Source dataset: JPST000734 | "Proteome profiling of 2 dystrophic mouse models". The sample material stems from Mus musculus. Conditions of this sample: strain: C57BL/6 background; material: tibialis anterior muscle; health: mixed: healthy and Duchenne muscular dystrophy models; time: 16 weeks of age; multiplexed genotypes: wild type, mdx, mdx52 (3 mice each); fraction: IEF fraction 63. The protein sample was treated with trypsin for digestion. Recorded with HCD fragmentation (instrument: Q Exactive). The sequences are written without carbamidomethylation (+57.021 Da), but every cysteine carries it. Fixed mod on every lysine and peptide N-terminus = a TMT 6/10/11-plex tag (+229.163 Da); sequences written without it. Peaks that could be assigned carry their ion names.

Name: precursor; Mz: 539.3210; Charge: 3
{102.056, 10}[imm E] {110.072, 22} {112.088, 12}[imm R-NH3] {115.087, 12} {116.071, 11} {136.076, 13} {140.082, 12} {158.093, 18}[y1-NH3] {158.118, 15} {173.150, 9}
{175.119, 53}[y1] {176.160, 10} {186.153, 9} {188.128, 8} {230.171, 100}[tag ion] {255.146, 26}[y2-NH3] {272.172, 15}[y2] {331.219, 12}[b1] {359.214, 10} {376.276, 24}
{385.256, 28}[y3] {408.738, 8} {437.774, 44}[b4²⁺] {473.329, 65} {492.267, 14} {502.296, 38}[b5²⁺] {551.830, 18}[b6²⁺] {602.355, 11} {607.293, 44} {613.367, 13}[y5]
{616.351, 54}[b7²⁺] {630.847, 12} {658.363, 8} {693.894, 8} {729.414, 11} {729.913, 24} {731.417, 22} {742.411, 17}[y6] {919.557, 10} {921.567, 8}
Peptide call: TAKDEVELPR (99%)
Molecular formula: C65[13C]8H124N16[15N]2O22 | Monoisotopic mass: 1614.9347 Da | Mass error: +4.0 ppm | Matched intensity: 53% | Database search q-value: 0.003 | Protein match: Titin (Ttn, A2ASS6) | Taxon: Mus musculus | Observed mass: 1614.941 Da | Peptide ends: one end was not made by the enzyme | Stretches of unproven order: A2-D4